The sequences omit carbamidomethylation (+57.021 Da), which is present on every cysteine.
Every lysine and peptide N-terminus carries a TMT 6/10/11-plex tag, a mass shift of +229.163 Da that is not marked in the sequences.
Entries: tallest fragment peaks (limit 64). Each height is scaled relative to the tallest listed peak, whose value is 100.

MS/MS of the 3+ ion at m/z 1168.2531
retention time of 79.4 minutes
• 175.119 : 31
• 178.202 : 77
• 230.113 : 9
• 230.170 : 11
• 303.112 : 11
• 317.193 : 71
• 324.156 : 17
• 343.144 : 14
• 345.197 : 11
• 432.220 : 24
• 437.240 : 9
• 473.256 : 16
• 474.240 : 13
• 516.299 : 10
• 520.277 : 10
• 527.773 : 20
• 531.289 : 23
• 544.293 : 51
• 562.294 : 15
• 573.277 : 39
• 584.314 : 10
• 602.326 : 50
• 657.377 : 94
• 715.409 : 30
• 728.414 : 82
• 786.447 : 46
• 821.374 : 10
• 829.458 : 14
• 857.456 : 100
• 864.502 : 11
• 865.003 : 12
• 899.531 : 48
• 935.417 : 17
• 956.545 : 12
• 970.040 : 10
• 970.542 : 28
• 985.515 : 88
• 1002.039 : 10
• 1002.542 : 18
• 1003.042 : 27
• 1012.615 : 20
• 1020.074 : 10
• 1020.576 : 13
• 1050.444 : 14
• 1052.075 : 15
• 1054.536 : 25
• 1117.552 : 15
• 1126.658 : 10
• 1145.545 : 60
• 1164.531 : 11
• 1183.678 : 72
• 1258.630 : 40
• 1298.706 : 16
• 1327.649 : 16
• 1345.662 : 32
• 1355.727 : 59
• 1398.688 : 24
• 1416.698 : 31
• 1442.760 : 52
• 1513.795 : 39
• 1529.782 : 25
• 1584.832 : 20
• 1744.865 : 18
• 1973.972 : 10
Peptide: DQALAEQCLSALTQCAASGDGNILALAVDAAR
P(correct): 99%
Modified residues: only the fixed ones
Chemical formula: C142[13C]4H245N42[15N]O52S2
Error: -0.6 ppm
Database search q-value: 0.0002
Neutral mass: 3501.737 Da
Order not fixed by the main ion series: T13-Q14
What each peak is:
* 175.119 = y1
* 230.113 = internal TQ
* 230.170 = intact tag
* 303.112 = internal CAA
* 317.193 = y3
* 345.197 = b1
* 432.220 = y4
* 473.256 = b2
* 516.299 = a3
* 531.289 = y5
* 544.293 = b3
* 584.314 = y6-H2O
* 602.326 = y6
* 657.377 = b4
* 715.409 = y7
* 728.414 = b5
* 786.447 = y8
* 829.458 = a6
* 857.456 = b6
* 899.531 = y9
* 985.515 = b7
* 1012.615 = y10
* 1117.552 = a8
* 1126.658 = y11
* 1145.545 = b8
* 1183.678 = y12
* 1258.630 = b9
* 1298.706 = y13
* 1327.649 = b10-H2O
* 1345.662 = b10
* 1355.727 = y14
* 1398.688 = b11-H2O
* 1416.698 = b11
* 1442.760 = y15
* 1513.795 = y16
* 1529.782 = b12
* 1584.832 = y17
* 1744.865 = y18
* 1973.972 = y20

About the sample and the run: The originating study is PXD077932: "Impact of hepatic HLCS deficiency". Sample: Mus musculus. Sample conditions: run type: fraction series; material: liver; genotype: Hlcs floxed; time: 24 h fasted; tmt mix: eGFP-injected control and iCre-injected Hlcs liver knockout; fraction: 5. Enzyme: trypsin. MS instrument: Orbitrap Fusion Lumos | fragmentation: HCD.